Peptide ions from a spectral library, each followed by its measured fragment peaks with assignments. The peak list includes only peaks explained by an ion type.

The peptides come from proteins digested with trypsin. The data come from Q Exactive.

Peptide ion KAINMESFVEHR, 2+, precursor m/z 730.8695
101.107 / 6 <a1>
104.054 / 6 <Imm-M>
110.072 / 27 <Imm-H>
120.082 / 8 <Imm-F>
175.120 / 52 <y1>
182.129 / 11 <b2-H2O>
183.113 / 14 <b2-NH3>
200.139 / 13 <b2>
228.135 / 14 <internal-IN>
295.152 / 8 <y2-NH3>
295.213 / 18 <b3-H2O>
312.179 / 70 <y2>
313.224 / 16 <b3>
410.241 / 9 <b4-NH3>
441.220 / 14 <y3>
774.391 / 51 <b7>
903.432 / 41 <y7>
1034.489 / 28 <y8>
1131.494 / 17 <y9-NH3>
1148.516 / 100 <y9>
1261.580 / 29 <y10>
1332.628 / 63 <y11>
Match confidence: 99%

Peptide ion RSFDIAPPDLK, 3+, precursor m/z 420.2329
120.081 / 7 <Imm-F>
129.103 / 12 <y1-H2O>
130.087 / 6 <y1-NH3>
141.103 / 5 <internal-AP-CO>
147.113 / 9 <y1>
169.098 / 3 <internal-AP>
185.093 / 3 <internal-PD-CO>
213.088 / 15 <internal-PD>
227.115 / 2 <b2-NH3>
260.198 / 16 <y2>
310.141 / 13 <internal-PPD>
326.172 / 5 <internal-PDL>
363.214 / 2 <a3>
375.225 / 4 <y3>
391.210 / 7 <b3>
423.224 / 3 <internal-PPDL>
472.278 / 14 <y4>
489.211 / 7 <b4-NH3>
506.237 / 100 <b4>
551.319 / 3 <y5-H2O>
569.333 / 31 <y5>
619.322 / 18 <b5>
Match confidence: 99%

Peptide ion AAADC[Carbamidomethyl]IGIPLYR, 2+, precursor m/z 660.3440
115.087 / 27 <a2>
133.043 / 11 <Imm-C(cam)>
136.076 / 13 <Imm-Y>
143.082 / 42 <b2>
175.119 / 22 <y1>
183.149 / 8 <internal-IP-CO>
211.144 / 10 <internal-IP>
214.118 / 8 <b3>
258.108 / 4 <internal-AAD>
268.165 / 3 <internal-GIP>
276.066 / 10 <internal-DC[Carbamidomethyl]>
321.155 / 9 <y2-NH3>
329.144 / 6 <b4>
331.144 / 4 <internal-C[Carbamidomethyl]IG>
338.181 / 6 <y2>
347.101 / 10 <internal-ADC[Carbamidomethyl]>
531.294 / 25 <y4-NH3>
548.320 / 73 <y4>
718.424 / 100 <y6>
831.509 / 36 <y7>
991.539 / 33 <y8>
1106.556 / 21 <y9>
1177.601 / 3 <y10>
Match confidence: 99%

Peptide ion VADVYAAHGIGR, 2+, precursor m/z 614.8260
110.070 / 28 <Imm-H>
112.087 / 10 <Imm-R-NH3>
136.076 / 29 <Imm-Y>
143.118 / 46 <a2>
171.112 / 36 <b2>
175.119 / 23 <y1>
195.087 / 8 <internal-HG>
286.140 / 100 <b3>
402.246 / 26 <y4>
539.306 / 14 <y5>
610.341 / 49 <y6>
681.380 / 70 <y7>
844.438 / 92 <y8>
Match confidence: 99%